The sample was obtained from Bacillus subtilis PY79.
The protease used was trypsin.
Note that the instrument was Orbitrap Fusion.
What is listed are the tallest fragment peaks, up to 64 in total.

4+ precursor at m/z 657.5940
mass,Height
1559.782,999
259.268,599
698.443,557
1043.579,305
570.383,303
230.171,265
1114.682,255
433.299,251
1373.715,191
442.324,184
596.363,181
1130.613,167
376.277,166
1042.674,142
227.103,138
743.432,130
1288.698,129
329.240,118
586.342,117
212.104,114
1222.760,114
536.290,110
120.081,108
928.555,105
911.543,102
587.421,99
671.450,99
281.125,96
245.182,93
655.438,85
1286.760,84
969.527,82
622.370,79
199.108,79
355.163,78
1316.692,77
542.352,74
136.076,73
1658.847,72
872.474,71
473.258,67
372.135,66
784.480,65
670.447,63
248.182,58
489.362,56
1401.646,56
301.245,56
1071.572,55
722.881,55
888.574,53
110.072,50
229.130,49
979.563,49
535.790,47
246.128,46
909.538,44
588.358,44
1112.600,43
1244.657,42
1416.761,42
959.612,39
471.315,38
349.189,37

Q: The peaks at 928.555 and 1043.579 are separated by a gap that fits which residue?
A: A gap of 115.024 fits aspartate (D), residue mass 115.027.

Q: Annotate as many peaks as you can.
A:
376.277: y1 +K[+229.1629]
433.299: y2 +G
596.363: y3 +Y
743.432: y4 +F
872.474: y5 +E
969.527: y6 +P
928.555: b4
1043.579: b5 +D
1130.613: b6 +S
1316.692: b7 +W
1373.715: b8 +G
722.881: b9++ +A
1559.782: b10 +D
1658.847: b11 +V
1112.600: b6-H2O
1288.698: a7
120.081: immonium F
136.076: immonium Y
230.171: intact tag

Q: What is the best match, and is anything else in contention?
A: {"[+229.1629]-K[+229.1629]PEDDSWGADVPEFYGK[+229.1629]": "secure, 99%"}
Probably mixed in: [+229.1629]-LQALEQAEDLPM[+15.9949]PK[+229.1629]PDK[+229.1629] [z=4] - b2 471.315, b3 542.352, y3 588.358, b4 655.438, b5 784.480, y5 1042.674, y7 1286.760